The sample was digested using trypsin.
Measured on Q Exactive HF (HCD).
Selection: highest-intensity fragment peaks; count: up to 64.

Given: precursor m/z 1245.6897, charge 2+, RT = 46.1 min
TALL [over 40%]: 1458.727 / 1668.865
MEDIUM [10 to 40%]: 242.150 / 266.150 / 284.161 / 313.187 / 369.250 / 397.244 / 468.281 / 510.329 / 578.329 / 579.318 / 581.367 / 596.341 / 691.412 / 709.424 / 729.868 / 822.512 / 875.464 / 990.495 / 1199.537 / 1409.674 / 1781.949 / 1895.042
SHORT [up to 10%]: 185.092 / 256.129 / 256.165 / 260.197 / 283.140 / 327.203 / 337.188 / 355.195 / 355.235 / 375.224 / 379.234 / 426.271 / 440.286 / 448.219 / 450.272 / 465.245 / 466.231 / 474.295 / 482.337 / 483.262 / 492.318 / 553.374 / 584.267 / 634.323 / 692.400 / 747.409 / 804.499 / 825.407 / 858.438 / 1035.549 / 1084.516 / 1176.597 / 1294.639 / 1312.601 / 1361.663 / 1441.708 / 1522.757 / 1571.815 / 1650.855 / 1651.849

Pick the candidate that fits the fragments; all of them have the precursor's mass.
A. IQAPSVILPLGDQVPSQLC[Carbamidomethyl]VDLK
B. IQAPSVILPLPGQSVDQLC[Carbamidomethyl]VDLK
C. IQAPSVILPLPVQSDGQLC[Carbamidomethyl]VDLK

B - IQAPSVILPLPGQSVDQLC[Carbamidomethyl]VDLK. In terms of matched b and y ions, the counts are 17 for A, 20 for B and 18 for C.

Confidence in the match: very strong
Fragment annotation:
185.092  internal-PS
242.150  b2
256.129  internal-APS
260.197  y2
266.150  internal-PSV-H2O
283.140  internal-PGQ
284.161  internal-PSV
313.187  b3
355.195  internal-APSV
375.224  y3
397.244  internal-PSVI
474.295  y4
510.329  internal-PSVIL
578.329  b6-H2O
579.318  b6-NH3
584.267  internal-PGQSVD
596.341  b6
634.323  y5
691.412  b7-H2O
692.400  b7-NH3
709.424  b7
729.868  y13++
747.409  y6
804.499  b8-H2O
822.512  b8
858.438  y7-NH3
875.464  y7
990.495  y8
1176.597  y10
1361.663  y12
1441.708  y13-NH3
1458.727  y13
1571.815  y14
1650.855  y15-H2O
1651.849  y15-NH3
1668.865  y15
1781.949  y16
1895.042  y17